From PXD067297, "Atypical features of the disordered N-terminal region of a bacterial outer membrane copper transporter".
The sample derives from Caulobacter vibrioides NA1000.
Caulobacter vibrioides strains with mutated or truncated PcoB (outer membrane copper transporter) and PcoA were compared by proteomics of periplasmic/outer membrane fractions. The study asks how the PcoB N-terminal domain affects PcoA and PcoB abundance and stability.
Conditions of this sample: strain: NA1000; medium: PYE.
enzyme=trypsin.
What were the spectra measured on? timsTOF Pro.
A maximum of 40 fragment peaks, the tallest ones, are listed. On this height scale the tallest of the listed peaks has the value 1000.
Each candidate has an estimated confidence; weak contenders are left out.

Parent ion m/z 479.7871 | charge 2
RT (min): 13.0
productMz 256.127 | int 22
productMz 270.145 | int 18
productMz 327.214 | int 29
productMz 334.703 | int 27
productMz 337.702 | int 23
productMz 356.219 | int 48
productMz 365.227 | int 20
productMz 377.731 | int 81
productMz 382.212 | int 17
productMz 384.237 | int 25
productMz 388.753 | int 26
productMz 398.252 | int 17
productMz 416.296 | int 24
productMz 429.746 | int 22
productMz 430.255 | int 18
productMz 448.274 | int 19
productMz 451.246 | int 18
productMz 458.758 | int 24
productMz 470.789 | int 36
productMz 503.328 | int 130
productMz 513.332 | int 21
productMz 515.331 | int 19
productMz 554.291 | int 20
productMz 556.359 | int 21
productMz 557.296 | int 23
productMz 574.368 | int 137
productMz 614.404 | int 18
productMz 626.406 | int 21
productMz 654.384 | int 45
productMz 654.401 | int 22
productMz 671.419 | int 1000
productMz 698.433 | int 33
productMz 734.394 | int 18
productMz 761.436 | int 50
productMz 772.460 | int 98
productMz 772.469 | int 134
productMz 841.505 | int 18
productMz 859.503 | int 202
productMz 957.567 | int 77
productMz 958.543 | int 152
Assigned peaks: 416.296: y3, 503.328: y4, 574.368: y5, 671.419: y6, 772.469: y7, 859.503: y8, 430.255: y8 2+, 556.359: y5-H2O, 654.401: y6-NH3, 327.214: y6-H2O 2+, 377.731: y7-H2O 2+, 270.145: b3-H2O, 470.789: parent-H2O 2+, 256.127: PAS internal
Match: VSTPASKLR - confident
Modifications: none | Theoretical neutral mass: 957.5607 Da | Mass error: -1.1 ppm | Intensity explained: 68% | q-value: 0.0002 | Species: Caulobacter vibrioides | Measured neutral mass: 957.560 Da